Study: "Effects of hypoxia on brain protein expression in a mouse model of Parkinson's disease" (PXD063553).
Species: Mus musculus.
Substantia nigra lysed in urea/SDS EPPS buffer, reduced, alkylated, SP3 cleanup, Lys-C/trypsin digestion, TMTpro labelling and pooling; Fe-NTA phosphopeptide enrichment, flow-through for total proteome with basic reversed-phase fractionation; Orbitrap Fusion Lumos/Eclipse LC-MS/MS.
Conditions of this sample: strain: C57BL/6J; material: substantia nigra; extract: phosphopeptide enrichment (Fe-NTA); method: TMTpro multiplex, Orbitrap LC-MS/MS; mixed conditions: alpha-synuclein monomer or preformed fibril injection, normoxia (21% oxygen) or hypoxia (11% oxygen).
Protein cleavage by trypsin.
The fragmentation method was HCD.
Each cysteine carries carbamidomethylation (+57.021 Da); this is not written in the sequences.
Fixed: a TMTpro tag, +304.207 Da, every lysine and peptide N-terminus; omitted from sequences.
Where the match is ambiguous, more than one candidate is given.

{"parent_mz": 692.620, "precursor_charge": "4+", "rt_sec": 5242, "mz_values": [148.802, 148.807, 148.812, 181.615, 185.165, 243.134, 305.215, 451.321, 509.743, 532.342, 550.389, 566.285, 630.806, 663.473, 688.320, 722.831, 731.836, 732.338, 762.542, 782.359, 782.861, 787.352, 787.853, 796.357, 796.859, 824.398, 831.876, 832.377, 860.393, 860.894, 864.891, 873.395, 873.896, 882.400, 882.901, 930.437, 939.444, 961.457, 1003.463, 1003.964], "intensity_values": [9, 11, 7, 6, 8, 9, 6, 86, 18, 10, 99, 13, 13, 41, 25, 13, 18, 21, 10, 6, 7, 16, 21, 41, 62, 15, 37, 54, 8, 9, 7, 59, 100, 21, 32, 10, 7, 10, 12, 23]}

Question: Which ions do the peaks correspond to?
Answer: 451.321 [y1+] | 550.389 [y2+] | 663.473 [y3+] | 762.542 [y4+] | 824.398 [b4+] | 961.457 [b5+] | 509.743 [b6++] | 566.285 [b7++] | 630.806 [b8++] | 688.320 [b9++] | 731.836 [b10++] | 796.357 [b11++] | 831.876 [b12++] | 882.400 [b13++] | 1003.463 [b15++] | 722.831 [b10-H2O++] | 787.352 [b11-H2O++] | 873.395 [b13-H2O++] | 243.134 [internal IE] | 305.215 [cleaved tag] | 732.338 [b10++ isotope] | 787.853 [b11-H2O++ isotope] | 796.859 [b11++ isotope] | 832.377 [b12++ isotope] | 873.896 [b13-H2O++ isotope] | 882.901 [b13++ isotope] | 1003.964 [b15++ isotope]

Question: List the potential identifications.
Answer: CEVMHGIEDSEATLEVIVK
Est. probability: 99%

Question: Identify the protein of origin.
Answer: Aggrecan core protein (Acan, Q61282), residues 133 to 151.

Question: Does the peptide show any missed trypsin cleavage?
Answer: No, none.

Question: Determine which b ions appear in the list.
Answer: b4, b5, b6, b7, b8, b9, b10, b11, b12, b13 and b15.